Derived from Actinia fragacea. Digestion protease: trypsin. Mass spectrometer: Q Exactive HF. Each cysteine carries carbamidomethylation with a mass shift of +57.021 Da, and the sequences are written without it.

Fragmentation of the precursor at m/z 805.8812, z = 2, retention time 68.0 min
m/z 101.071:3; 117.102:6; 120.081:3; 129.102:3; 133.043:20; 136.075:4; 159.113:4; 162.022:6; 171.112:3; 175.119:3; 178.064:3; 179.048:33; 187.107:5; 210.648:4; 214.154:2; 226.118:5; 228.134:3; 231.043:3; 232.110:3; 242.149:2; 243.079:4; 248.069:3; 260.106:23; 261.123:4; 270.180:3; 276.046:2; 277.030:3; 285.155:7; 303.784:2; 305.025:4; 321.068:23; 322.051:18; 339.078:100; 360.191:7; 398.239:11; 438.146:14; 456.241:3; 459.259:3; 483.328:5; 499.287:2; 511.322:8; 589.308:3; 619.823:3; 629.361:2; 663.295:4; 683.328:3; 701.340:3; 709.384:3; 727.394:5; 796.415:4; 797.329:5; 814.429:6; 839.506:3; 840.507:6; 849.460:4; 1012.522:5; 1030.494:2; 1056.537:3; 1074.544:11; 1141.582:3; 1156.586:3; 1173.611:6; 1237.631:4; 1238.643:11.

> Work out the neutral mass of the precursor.
First m/z − 1.00728, then × 2: 1609.748 Da.

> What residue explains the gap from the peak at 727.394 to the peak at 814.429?
The step is 87.035; serine (S) has residue mass 87.032 and matches it.

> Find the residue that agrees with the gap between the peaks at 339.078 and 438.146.
A residue mass of 99.068, that of valine (V), matches the observed gap of 99.068.

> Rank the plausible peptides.
IGVQITDSPYVVCC, 0.99

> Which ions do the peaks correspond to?
y2 = 339.078, y1 = 179.048, y2-H2O = 321.068, int. VC = 260.106, imm C(cam) = 133.043, y3 = 438.146, b4 = 398.239, b10 = 1074.544, b5 = 511.322, int. GVQ = 285.155, int. PYV = 360.191, b8 = 814.429, b11 = 1173.611, y6 = 797.329, b7 = 727.394, a5 = 483.328, int. PY = 261.123, b8-H2O = 796.415, imm Y = 136.075, int. VC-CO = 232.110, int. PYVV = 459.259, b7-H2O = 709.384, imm Q = 101.071, int. VQ = 228.134, b3 = 270.180, b11-NH3 = 1156.586, b10-H2O = 1056.537, b2 = 171.112, int. QI-CO = 214.154, int. QI = 242.149